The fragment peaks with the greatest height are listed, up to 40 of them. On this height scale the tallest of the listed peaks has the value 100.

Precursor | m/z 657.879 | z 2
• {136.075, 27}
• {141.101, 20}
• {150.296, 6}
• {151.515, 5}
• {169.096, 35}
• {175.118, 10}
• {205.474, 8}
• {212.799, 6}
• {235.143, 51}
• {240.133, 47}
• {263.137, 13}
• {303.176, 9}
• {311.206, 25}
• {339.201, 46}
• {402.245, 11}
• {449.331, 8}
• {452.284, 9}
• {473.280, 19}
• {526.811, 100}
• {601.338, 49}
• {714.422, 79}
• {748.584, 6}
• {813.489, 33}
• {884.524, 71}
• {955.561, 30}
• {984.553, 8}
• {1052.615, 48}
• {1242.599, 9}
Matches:
1. YVPAAVIQAVQR (99%)
Modifications: none
Elemental formula: C60H99N17O16
Calculated mass: 1313.7456 Da
Bond coverage: 8 of 11
From protein: RemO protein (MSMEG_4962, A0R226)
Observed mass: 1313.743 Da
Order not shown by the fragments: Y1-V2, V6-Q8
Fragment assignments:
imm(Y)	136.075
internal PA-CO	141.101
internal PA	169.096
y1	175.118
a2	235.143
internal PAA	240.133
b2	263.137
y2	303.176
internal VPAA	339.201
y3	402.245
internal PAAVI	452.284
y4	473.280
y10++	526.811
y7	813.489
y8	884.524
y9	955.561
y10	1052.615

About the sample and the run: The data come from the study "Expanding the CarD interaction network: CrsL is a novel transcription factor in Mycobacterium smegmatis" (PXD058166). Species of origin: Mycolicibacterium smegmatis. Anti-FLAG M2 resin immunoprecipitation from lysates, elution with 3x FLAG peptide, tryptic digestion; nanoLC on Acclaim PepMap100 50 cm column coupled to Orbitrap Fusion Lumos, label-free. Recorded for this sample: material: cells; genotype: CarD-FLAG; treatment: anhydrotetracycline induction; dose: 1 ng/mL anhydrotetracycline; time: stationary phase (24 h); medium: Middlebrook 7H9 with 0.2% glycerol and 0.05% Tween 80; extract: anti-FLAG immunoprecipitation eluate. Digestion protease: trypsin. For these measurements the instrument was Orbitrap Fusion Lumos and fragmentation was done by HCD.